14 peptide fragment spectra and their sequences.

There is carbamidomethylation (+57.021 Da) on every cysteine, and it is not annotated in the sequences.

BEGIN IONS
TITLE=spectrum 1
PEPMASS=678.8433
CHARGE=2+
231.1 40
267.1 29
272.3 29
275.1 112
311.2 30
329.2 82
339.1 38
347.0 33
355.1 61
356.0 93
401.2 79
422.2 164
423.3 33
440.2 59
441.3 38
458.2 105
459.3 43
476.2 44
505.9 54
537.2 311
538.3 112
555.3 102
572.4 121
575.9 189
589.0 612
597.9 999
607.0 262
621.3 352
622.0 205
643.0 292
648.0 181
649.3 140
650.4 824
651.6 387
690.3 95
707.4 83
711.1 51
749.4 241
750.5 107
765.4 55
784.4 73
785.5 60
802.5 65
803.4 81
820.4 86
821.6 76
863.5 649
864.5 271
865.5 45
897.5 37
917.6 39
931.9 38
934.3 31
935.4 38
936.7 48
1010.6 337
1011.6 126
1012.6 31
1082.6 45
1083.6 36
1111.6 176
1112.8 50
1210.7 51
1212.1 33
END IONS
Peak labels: 275.1 [y3 +GAK] | 422.2 [y4 +F] | 537.2 [y5 +D] | 650.4 [y6 +L] | 749.4 [y7 +V] | 863.5 [y8 +N] | 1010.6 [y9 +F] | 505.9 [y9^2] | 1111.6 [y10 +T] | 607.0 [y11^2 +T] | 347.0 [b4] | 707.4 [b7 +FNV] | 820.4 [b8 +L] | 935.4 [b9 +D] | 1082.6 [b10 +F] | 1210.7 [b12 +GA] | 597.9 [y11-H2O^2] | 329.2 [b4-H2O] | 476.2 [b5-H2O] | 690.3 [b7-NH3] | 802.5 [b8-H2O] | 803.4 [b8-NH3] | 917.6 [b9-H2O] | 423.3 [y4 13C] | 538.3 [y5 13C] | 651.6 [y6 13C] | 750.5 [y7 13C] | 864.5 [y8 13C] | 1011.6 [y9 13C] | 1083.6 [b10 13C] | 1112.8 [y10 13C]
Top candidate: GSTTFNVLDFGAK (prob. 99%)
Mods: none
Backbone bonds with an ion: 10 of 12
Residues the ladder does not order: G1-S2, G11-A12

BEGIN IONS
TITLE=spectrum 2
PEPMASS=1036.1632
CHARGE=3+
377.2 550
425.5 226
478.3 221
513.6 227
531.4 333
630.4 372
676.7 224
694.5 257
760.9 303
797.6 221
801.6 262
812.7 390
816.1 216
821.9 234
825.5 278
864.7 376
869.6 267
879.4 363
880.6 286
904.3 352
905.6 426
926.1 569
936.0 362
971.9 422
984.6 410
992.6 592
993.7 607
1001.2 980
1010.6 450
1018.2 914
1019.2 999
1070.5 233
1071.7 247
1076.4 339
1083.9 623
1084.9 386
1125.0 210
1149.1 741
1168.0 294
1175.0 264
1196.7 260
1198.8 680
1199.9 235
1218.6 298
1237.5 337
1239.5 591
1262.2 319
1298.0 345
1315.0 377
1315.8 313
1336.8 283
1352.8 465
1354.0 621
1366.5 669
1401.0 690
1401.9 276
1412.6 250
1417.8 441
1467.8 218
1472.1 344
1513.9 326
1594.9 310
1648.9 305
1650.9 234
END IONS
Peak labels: 531.4 [y4] | 630.4 [y5 +V] | 1083.9 [y9] | 1198.8 [y10 +D] | 1401.0 [y12 +SD] | 1513.9 [y13 +L] | 821.9 [y14^2 +Q] | 377.2 [b3 +NYV] | 864.7 [b7] | 797.6 [b13^2] | 1175.0 [b20^2] | 513.6 [y4-H2O] | 1239.5 [b21^2 or b10] | 1352.8 [b11 or b23^2] | 1084.9 [y9 13C] | 1199.9 [y10 13C] | 1401.9 [y12 13C]
Top candidate: NYVPQDM(+15.99)M(+15.99)DILLQLSDDPNLEVQLDR (prob. 90%)
Mods: oxidation on M7 and oxidation on M8
Backbone bonds with an ion: 10 of 25
Residues the ladder does not order: N1-V3, P4-M7, M8-L12, S15-D16, P18-L20, Q23-R26

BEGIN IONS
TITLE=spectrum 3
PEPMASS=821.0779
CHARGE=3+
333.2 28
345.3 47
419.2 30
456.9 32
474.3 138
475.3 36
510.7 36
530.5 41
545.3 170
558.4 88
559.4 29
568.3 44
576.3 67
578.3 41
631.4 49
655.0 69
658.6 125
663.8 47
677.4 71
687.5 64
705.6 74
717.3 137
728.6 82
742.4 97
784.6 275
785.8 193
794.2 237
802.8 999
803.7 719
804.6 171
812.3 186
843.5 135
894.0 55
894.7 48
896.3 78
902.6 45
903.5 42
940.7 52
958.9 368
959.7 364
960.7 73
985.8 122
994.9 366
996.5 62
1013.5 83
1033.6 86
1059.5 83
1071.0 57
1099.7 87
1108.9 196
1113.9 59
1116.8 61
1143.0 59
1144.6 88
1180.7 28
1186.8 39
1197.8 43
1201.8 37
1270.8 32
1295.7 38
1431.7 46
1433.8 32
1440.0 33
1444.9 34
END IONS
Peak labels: 345.3 [y3 +VAR] | 474.3 [y4 +E] | 545.3 [y5 +A] | 658.6 [y6 +L] | 843.5 [y8 +GQ] | 419.2 [b4] | 717.3 [b14^2] | 902.6 [b18^2] | 994.9 [b20^2 +LA] | 1108.9 [b22^2 +EV] | 940.7 [y9-H2O] | 985.8 [b20-H2O^2] | 958.9 [y9 or b19^2] | 1013.5 [y20-H2O^2 or y20-NH3^2] | 475.3 [y4 13C]
Top candidate: FVATGQAETDLLDAADGQLAEVAR (prob. 90%)
Mods: none
Backbone bonds with an ion: 8 of 23
Residues the ladder does not order: F1-T4, G5-A14, A15-D16, G17-Q18, A23-R24

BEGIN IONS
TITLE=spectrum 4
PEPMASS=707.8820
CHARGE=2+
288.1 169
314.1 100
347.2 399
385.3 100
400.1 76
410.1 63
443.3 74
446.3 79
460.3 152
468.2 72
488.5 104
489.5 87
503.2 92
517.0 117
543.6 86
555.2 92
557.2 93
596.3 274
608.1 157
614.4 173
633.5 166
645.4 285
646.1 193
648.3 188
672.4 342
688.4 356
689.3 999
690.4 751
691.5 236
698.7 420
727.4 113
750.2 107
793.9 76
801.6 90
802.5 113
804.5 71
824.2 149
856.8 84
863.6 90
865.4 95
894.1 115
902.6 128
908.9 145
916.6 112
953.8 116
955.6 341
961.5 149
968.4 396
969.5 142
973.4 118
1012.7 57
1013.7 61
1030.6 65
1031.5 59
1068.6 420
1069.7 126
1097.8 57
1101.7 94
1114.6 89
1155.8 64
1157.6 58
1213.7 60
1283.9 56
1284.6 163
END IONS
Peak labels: 347.2 [y3 +GDR] | 460.3 [y4 +L] | 688.4 [y6 +DI] | 801.6 [y7 +L] | 902.6 [y8 +T] | 1030.6 [y9 +Q] | 1101.7 [y10 +A] | 314.1 [b3 +(+42.01)-SIA] | 385.3 [b4 +A] | 614.4 [b6 +QT] | 727.4 [b7 +L] | 955.6 [b9 +DI] | 1068.6 [b10 +L] | 443.3 [y4-NH3] | 1012.7 [y9-H2O] | 1013.7 [y9-NH3] | 596.3 [b6-H2O] | 1097.8 [a11] | 698.7 [parent-H2O^2] | 1069.7 [b10 13C]
Top candidate: (+42.01)-SIAAQTLDILGDR (prob. 99%)
Mods: acetylation on the N-terminus
Backbone bonds with an ion: 7 of 12
Residues the ladder does not order: S1-A3, D8-I9, G11-R13

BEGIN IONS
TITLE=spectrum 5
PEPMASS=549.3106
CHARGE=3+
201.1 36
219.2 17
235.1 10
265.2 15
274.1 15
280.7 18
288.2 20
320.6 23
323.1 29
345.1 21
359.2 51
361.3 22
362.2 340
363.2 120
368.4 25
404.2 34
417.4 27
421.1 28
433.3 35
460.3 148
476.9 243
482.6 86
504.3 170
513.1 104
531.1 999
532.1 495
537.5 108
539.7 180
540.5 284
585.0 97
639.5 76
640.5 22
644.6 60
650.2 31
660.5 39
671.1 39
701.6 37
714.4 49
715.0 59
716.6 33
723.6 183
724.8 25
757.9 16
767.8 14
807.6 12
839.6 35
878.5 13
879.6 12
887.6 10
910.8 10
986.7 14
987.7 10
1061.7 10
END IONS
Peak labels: 359.2 [y3 +ALR] | 460.3 [y4 +T] | 660.5 [y6 +TV] | 807.6 [y7 +F] | 404.2 [y7^2] | 504.3 [y9^2 +AE] | 723.6 [y13^2] | 201.1 [b2 +VT] | 639.5 [b6] | 839.6 [b8 +AE] | 644.6 [b12^2] | 585.0 [b11-H2O^2] | 671.1 [b13-H2O^2] | 640.5 [b6 13C]
Top candidate: VTPEVIAEFTVTALR (prob. 99%)
Mods: none
Backbone bonds with an ion: 6 of 14
Residues the ladder does not order: V1-T2, P3-I6, A7-E8, T10-V11, A13-R15

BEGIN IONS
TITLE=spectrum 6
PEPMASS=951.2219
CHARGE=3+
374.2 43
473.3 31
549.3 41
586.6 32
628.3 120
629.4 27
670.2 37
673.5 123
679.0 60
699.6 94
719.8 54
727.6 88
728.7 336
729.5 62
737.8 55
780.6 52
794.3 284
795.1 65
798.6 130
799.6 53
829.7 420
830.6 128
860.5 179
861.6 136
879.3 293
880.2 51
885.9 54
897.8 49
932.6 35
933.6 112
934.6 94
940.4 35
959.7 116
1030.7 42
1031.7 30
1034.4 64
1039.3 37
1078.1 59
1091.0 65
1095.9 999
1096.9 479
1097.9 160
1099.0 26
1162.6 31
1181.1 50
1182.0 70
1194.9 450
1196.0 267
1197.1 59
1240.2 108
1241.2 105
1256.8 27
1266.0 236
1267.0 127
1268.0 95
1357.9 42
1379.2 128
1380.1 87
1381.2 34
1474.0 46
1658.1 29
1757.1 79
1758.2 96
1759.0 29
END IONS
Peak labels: 473.3 [y4] | 586.6 [y5 +L] | 673.5 [y6 +S] | 1095.9 [y10] | 1194.9 [y11 +V] | 1266.0 [y12 +A] | 1379.2 [y13 +L] | 549.3 [b5] | 860.5 [b8 +PTI] | 959.7 [b9 +V] | 1030.7 [b10 +A] | 1474.0 [b15] | 794.3 [b16^2 +L] | 1658.1 [b17 +A] | 829.7 [b17^2] | 1757.1 [b18 +V] | 879.3 [b18^2] | 1240.2 [b25^2] | 628.3 [b6-H2O] | 1256.8 [b13-NH3] | 1357.9 [b14-NH3] | 679.0 [b14-H2O^2] | 728.7 [b15-H2O^2] | 1031.7 [b10 13C] | 1096.9 [y10 13C] | 1196.0 [y11 13C] | 1267.0 [y12 13C] | 1380.1 [y13 13C] | 1758.2 [b18 13C]
Top candidate: FGTENPTIVAGSVTVLAVPLVLSLVLNK (prob. 90%)
Mods: none
Backbone bonds with an ion: 12 of 27
Residues the ladder does not order: F1-N5, P6-I8, G11-V15, P19-L22, L26-K28

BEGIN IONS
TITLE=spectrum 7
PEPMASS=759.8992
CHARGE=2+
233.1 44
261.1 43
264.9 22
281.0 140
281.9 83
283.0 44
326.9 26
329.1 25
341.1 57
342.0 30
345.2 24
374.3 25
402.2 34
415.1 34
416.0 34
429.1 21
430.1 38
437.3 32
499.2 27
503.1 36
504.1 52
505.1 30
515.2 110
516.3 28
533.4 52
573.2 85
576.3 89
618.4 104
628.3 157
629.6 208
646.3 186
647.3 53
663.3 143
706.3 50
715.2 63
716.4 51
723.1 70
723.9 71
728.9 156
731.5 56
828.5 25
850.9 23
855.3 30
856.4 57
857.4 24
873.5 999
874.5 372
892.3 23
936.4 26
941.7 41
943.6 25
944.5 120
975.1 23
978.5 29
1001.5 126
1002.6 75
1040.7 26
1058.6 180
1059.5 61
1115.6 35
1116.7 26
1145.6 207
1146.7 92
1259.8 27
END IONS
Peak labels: 576.3 [y5] | 663.3 [y6 +S] | 873.5 [y8 +PL] | 437.3 [y8^2] | 944.5 [y9 +A] | 1001.5 [y10 +G] | 1058.6 [y11 +G] | 1145.6 [y12 +S] | 573.2 [y12^2] | 629.6 [y13^2 +L] | 261.1 [b2 +FL] | 374.3 [b3 +L] | 646.3 [b7] | 943.6 [b10 +PLS] | 1115.6 [b12 +GD] | 628.3 [b7-H2O] | 233.1 [a2] | 618.4 [a7] | 828.5 [a9] | 647.3 [b7 13C] | 874.5 [y8 13C] | 1002.6 [y10 13C] | 1059.5 [y11 13C] | 1116.7 [b12 13C] | 1146.7 [y12 13C]
Top candidate: FLLSGGAPLSGDTQR (prob. 99%)
Mods: none
Backbone bonds with an ion: 9 of 14
Residues the ladder does not order: F1-L2, P8-L9, G11-D12, T13-R15

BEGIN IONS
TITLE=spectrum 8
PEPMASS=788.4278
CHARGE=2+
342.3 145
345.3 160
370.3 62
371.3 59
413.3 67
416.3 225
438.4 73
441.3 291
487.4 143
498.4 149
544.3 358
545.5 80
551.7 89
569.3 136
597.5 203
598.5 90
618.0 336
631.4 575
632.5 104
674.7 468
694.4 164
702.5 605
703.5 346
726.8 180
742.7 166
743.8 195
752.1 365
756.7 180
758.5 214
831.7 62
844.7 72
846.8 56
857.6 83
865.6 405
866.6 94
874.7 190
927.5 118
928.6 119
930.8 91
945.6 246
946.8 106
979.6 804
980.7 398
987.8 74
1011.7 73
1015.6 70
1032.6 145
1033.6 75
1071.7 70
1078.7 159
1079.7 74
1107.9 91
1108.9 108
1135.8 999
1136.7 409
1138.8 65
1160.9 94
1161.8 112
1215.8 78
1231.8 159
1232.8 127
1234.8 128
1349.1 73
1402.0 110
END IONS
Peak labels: 345.3 [y3 +GIR] | 416.3 [y4 +A] | 487.4 [y5 +A] | 544.3 [y6 +G] | 631.4 [y7 +S] | 702.5 [y8 +A] | 865.6 [y9 +Y] | 979.6 [y10 +N] | 1078.7 [y11 +V] | 1135.8 [y12 +G] | 1234.8 [y13 +V] | 618.0 [y13^2] | 674.7 [y14^2 +L] | 342.3 [b3 +DIL] | 441.3 [b4 +V] | 498.4 [b5 +G] | 597.5 [b6 +V] | 874.7 [b8 +NY] | 945.6 [b9 +A] | 1032.6 [b10 +S] | 1231.8 [b13 +GAA] | 694.4 [b7-NH3] | 857.6 [b8-NH3] | 927.5 [b9-H2O] | 928.6 [b9-NH3] | 1015.6 [b10-NH3] | 1071.7 [b11-H2O] | 413.3 [a4] | 545.5 [y6 13C] | 598.5 [b6 13C] | 632.5 [y7 13C] | 703.5 [y8 13C] | 866.6 [y9 13C] | 946.8 [b9 13C] | 980.7 [y10 13C] | 1033.6 [b10 13C] | 1079.7 [y11 13C] | 1136.7 [y12 13C] | 1232.8 [b13 13C]
Top candidate: DILVGVNYASGAAGIR (prob. 99%)
Mods: none
Backbone bonds with an ion: 12 of 15
Residues the ladder does not order: D1-I2, G14-R16

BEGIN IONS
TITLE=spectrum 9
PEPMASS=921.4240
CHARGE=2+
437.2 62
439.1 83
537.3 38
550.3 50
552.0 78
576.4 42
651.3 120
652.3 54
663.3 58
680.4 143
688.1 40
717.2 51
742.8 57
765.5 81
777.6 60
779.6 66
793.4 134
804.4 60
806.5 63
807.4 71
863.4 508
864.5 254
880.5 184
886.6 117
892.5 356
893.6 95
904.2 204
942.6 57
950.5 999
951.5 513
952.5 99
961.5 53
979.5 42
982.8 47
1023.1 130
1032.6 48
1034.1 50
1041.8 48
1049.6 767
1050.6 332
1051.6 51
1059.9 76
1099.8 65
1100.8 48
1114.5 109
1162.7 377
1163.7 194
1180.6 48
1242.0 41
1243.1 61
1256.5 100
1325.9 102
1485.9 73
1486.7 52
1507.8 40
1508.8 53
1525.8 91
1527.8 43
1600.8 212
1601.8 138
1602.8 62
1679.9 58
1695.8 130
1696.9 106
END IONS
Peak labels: 576.4 [y5] | 806.5 [y7 +DD] | 863.4 [y8 +G] | 950.5 [y9 +S] | 1049.6 [y10 +V] | 1162.7 [y11 +I] | 1325.9 [y12 +Y] | 1600.8 [y14 +DC] | 680.4 [b5] | 793.4 [b6 +I] | 892.5 [b7 +V] | 979.5 [b8 +S] | 1525.8 [b13] | 1695.8 [b15 +AV] | 1032.6 [y10-NH3] | 663.3 [b5-NH3] | 961.5 [b8-H2O] | 1507.8 [b13-H2O] | 1508.8 [b13-NH3] | 765.5 [a6] | 893.6 [b7 13C] | 951.5 [y9 13C] | 1050.6 [y10 13C] | 1163.7 [y11 13C] | 1601.8 [y14 13C] | 1696.9 [b15 13C]
Top candidate: IQDCYIVSGDDCVAVK (prob. 99%)
Mods: only the fixed ones
Backbone bonds with an ion: 10 of 15
Residues the ladder does not order: I1-Q2, D3-C4, C12-V13, A14-V15

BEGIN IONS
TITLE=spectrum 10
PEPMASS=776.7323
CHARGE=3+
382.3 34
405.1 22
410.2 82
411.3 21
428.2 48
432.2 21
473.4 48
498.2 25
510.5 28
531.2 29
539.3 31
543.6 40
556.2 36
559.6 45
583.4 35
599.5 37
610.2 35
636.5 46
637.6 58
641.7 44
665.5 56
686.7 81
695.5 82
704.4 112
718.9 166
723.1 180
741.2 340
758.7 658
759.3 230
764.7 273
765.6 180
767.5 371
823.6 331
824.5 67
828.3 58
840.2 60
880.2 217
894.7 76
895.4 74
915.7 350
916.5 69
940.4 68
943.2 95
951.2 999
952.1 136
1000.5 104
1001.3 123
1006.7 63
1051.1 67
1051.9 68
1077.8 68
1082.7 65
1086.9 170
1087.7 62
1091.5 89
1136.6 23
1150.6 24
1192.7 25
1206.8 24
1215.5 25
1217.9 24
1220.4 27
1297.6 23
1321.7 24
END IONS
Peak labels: 1136.6 [y10] | 823.6 [y15^2] | 880.2 [y16^2 +L] | 915.7 [y17^2 +A] | 951.2 [y18^2 +A] | 1000.5 [y19^2 +V] | 1051.1 [y20^2 +T] | 1086.9 [y21^2 +A] | 428.2 [b5] | 1192.7 [b13] | 704.4 [b15^2 +QS] | 1006.7 [b20^2] | 1091.5 [b22^2 +GI] | 718.9 [y21-H2O^3] | 410.2 [b5-H2O] | 665.5 [b8-H2O] | 411.3 [b5-H2O 13C]
Top candidate: GVATVAALDADAHQSLAQEYGIK (prob. 99%)
Mods: none
Backbone bonds with an ion: 11 of 22
Residues the ladder does not order: G1-V2, D9-H13, Q14-S15, L16-Y20, G21-I22

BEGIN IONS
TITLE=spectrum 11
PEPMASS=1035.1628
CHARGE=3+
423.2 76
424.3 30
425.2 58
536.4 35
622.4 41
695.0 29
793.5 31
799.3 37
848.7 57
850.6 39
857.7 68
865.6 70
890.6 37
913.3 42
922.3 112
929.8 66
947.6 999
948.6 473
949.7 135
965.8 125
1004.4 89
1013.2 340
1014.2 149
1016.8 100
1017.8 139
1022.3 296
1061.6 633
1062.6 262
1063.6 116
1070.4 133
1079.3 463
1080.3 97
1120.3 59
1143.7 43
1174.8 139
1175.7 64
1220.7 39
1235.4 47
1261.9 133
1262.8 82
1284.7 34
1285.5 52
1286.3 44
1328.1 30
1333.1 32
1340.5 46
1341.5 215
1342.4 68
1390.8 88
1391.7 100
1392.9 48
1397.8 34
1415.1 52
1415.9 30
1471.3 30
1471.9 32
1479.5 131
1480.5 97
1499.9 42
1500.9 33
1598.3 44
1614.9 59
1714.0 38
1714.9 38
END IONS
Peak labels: 423.2 [y3 +FEK] | 536.4 [y4 +I] | 793.5 [y6 +EQ] | 850.6 [y7 +G] | 947.6 [y8 +P] | 1061.6 [y9 +N] | 1174.8 [y10 +L] | 1261.9 [y11 +S] | 1390.8 [y12 +E] | 1120.3 [y19^2] | 1235.4 [y21^2 +TE] | 1340.5 [y23^2 +PL] | 425.2 [b4] | 865.6 [b8] | 1143.7 [b10 +YD] | 1614.9 [b14] | 1714.0 [b15 +V] | 857.7 [b15^2] | 922.3 [b16^2 +E] | 965.8 [b17^2 +S] | 1022.3 [b18^2 +L] | 1079.3 [b19^2 +N] | 1220.7 [b22^2 +PGE] | 1284.7 [b23^2 +Q] | 1341.5 [b24^2 +I] | 1479.5 [b26^2 +FE] | 1013.2 [b18-H2O^2] | 1070.4 [b19-H2O^2] | 424.3 [y3 13C] | 948.6 [y8 13C] | 1062.6 [y9 13C] | 1262.8 [y11 13C] | 1714.9 [b15 13C]
Top candidate: SSHLPLTEYDQDLDVESLNPGEQIFEK (prob. 99%)
Mods: none
Backbone bonds with an ion: 16 of 26
Residues the ladder does not order: S1-L4, P5-L6, T7-E8, Y9-D10, Q11-D14, F25-E26

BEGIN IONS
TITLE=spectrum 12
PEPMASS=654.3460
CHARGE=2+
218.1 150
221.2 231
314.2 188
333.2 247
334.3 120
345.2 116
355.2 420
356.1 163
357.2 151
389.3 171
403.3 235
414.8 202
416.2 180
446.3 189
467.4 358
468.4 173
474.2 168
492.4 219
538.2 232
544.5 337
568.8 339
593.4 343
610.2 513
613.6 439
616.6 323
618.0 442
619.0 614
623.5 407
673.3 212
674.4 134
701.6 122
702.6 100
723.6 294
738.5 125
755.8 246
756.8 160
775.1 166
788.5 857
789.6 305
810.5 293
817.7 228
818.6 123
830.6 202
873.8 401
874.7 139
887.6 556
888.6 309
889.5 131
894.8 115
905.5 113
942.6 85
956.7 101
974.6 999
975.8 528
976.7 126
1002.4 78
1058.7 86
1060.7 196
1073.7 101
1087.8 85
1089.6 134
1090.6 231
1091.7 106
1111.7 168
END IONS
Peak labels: 218.1 [y2 +AK] | 333.2 [y3 +D] | 446.3 [y4 +I] | 673.3 [y6 +NI] | 788.5 [y7 +D] | 887.6 [y8 +V] | 974.6 [y9 +S] | 1087.8 [y10 +L] | 544.5 [y10^2] | 221.2 [b2 +YG] | 334.3 [b3 +L] | 1090.6 [b10] | 403.3 [b4-H2O] | 492.4 [a5] | 789.6 [y7 13C] | 888.6 [y8 13C] | 1091.7 [b10 13C]
Top candidate: YGLSVDNIIDAK (prob. 99%)
Mods: none
Backbone bonds with an ion: 8 of 11
Residues the ladder does not order: Y1-G2, N7-I8, A11-K12

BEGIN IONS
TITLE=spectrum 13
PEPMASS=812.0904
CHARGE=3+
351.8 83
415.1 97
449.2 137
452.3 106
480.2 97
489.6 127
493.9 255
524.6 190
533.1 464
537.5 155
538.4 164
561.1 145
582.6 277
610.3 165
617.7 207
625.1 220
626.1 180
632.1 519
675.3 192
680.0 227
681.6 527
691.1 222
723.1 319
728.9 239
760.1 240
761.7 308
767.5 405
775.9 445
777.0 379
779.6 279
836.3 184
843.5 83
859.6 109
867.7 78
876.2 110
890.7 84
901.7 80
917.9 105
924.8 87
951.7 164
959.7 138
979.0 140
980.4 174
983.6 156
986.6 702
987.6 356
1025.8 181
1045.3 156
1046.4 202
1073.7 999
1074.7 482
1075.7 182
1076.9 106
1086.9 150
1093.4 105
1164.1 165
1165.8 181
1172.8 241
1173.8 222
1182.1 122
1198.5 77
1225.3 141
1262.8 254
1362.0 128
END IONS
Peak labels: 986.6 [y9] | 493.9 [y9^2] | 1073.7 [y10 +S] | 537.5 [y10^2] | 1172.8 [y11 +V] | 489.6 [b10^2] | 582.6 [b12^2 +DA] | 1262.8 [b13 +V] | 632.1 [b13^2] | 1362.0 [b14 +V] | 681.6 [b14^2] | 951.7 [b19^2] | 959.7 [b10-H2O] | 987.6 [y9 13C] | 1074.7 [y10 13C] | 1173.8 [y11 13C]
Top candidate: GEEAHALGLVDAVVSPNELVSTAR (prob. 90%)
Mods: none
Backbone bonds with an ion: 6 of 23
Residues the ladder does not order: G1-V10, D11-A12, P16-L19, V20-R24

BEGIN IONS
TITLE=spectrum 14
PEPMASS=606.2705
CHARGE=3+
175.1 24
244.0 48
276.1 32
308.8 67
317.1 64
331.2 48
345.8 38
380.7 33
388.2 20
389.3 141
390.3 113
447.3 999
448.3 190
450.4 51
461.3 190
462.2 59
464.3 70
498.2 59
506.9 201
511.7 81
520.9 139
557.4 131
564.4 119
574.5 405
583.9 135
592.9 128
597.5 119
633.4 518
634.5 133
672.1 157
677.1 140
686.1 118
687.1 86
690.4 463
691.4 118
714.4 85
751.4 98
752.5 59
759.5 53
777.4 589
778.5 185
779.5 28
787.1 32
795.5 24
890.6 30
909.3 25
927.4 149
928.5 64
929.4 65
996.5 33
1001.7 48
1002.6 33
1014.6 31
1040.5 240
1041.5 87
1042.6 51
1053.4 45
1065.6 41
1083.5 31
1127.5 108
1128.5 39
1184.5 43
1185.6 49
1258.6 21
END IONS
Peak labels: 175.1 [y1 +R] | 389.3 [y3 +TI] | 690.4 [y6 +EDG] | 345.8 [y6^2] | 777.4 [y7 +S] | 461.3 [y9^2 +SG] | 1040.5 [b11] | 520.9 [b11^2] | 1127.5 [b12 +S] | 564.4 [b12^2] | 759.5 [y7-H2O] | 511.7 [b11-H2O^2] | 686.1 [b14^2 or y13^2] | 691.4 [y6 13C] | 778.5 [y7 13C] | 1041.5 [b11 13C] | 1128.5 [b12 13C]
Top candidate: FSPGGESYASGSEDGTIR (prob. 90%)
Mods: none
Backbone bonds with an ion: 5 of 17
Residues the ladder does not order: F1-A9, S10-G11, E13-G15, T16-I17

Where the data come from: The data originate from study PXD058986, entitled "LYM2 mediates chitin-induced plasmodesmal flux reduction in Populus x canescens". The sample analysed here came from Populus tremula x Populus alba. enzyme=trypsin. The peptides were measured on LTQ Orbitrap Velos. Fragments were measured at unit resolution, so match them within 0.5 m/z.